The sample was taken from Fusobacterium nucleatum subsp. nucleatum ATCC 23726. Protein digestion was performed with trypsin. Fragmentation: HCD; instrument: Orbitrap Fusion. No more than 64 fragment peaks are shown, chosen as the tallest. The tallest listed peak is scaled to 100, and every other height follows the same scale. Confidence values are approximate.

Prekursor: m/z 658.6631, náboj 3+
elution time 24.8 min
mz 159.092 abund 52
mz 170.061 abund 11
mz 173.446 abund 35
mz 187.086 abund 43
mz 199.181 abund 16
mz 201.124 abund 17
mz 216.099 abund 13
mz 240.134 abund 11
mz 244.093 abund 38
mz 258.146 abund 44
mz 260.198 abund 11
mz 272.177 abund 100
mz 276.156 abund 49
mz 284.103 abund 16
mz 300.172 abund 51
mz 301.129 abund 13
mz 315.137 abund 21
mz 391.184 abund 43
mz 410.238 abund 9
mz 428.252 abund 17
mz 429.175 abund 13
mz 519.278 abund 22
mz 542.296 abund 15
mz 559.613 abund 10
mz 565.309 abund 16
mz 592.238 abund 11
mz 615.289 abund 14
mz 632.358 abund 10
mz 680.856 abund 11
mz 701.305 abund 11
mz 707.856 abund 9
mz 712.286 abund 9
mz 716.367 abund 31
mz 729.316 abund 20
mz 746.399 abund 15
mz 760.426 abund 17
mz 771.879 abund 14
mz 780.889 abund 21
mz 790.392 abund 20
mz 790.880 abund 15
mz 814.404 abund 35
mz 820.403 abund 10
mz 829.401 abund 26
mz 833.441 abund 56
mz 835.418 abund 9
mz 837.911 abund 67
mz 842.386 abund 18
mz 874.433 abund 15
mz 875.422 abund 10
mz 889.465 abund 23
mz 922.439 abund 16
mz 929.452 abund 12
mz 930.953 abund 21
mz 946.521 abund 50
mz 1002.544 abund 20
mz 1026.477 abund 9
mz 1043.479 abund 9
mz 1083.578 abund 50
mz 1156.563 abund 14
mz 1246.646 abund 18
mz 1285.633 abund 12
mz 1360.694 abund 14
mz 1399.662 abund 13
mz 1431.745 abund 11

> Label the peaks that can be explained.
276.16 y2 +EK; 391.18 y3 +D; 519.28 y4 +K; 632.36 y5 +L; 746.40 y6 +N; 833.44 y7 +S; 946.52 y8 +L; 1083.58 y9 +H; 542.30 y9^2; 1246.65 y10 +Y; 1360.69 y11 +N; 680.86 y11^2; 1431.75 y12 +A; 716.37 y12^2; 780.89 y13^2 +E; 837.91 y14^2 +N; 930.95 y15^2 +W; 300.17 b2 +LW; 258.15 y2-18; 187.09 y3-18^2; 707.86 y12-17^2; 771.88 y13-18^2; 829.40 y14-17^2; 922.44 y15-17^2; 272.18 a2; 201.12 internal LS; 216.10 internal NE-28; 244.09 internal NE; 301.13 internal WN; 428.25 internal LSNL; 429.18 internal NEAN; 159.09 imm. W

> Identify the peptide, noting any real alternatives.
LWNEANYHLSNLKDEK
Probability: 99%

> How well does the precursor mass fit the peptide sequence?
The m/z calculates to 658.6620, so the error is +1.6 ppm.

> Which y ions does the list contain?
y2, y3, y4, y5, y6, y7, y8, y9, y10, y11, y12, y13, y14 and y15.

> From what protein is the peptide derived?
Cyclically-permuted mutarotase family protein (HMPREF0397_0509, D5RBC4), residues 288 to 303.

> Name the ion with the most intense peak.
mz=272.177; ion=a2; description=the first 2 residues (LW), charge 1+, minus CO